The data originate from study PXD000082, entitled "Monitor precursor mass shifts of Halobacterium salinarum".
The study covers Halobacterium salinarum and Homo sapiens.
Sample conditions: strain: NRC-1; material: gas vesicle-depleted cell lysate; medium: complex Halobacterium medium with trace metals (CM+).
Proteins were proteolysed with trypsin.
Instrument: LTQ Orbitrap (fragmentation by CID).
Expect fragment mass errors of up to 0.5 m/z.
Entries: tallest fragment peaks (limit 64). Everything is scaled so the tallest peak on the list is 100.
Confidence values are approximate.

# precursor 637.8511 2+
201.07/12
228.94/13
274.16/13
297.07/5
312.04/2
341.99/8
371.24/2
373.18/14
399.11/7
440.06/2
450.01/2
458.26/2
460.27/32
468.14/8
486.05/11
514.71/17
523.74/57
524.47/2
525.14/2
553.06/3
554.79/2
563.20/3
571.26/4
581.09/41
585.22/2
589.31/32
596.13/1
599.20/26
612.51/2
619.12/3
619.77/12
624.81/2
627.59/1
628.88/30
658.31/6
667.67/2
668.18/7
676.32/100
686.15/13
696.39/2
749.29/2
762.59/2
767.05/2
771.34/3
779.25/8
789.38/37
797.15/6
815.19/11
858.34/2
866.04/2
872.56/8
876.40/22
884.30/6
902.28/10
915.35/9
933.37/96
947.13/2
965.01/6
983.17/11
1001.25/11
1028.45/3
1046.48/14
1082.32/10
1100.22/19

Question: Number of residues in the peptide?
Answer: 12 residues in total.

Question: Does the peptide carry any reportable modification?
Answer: No, there is none to report.

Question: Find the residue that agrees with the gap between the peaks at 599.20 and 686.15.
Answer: Peak-to-peak difference 86.95; matches serine (S), residue mass 87.03.

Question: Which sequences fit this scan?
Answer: DLLGSISESVVR [confident]

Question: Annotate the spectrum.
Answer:
y6: 676.32
y9: 933.37
y10^2: 523.74
b6-H2O: 581.09
y7: 789.38
y4: 460.27
y5: 589.31
precursor-H2O^2: 628.88
b6: 599.20
y8: 876.40
b11: 1100.22
y10-H2O^2: 514.71
y10: 1046.48
y3: 373.18
b7: 686.15
y2: 274.16
b2: 228.94
a2: 201.07
b5: 486.05
b8: 815.19
b10: 1001.25
b9: 902.28
b11-H2O: 1082.32
y9-H2O: 915.35
b3: 341.99
b5-H2O: 468.14
b7-H2O: 668.18
b4: 399.11
b8-H2O: 797.15
b9-H2O: 884.30
y10-H2O: 1028.45
y7-H2O: 771.34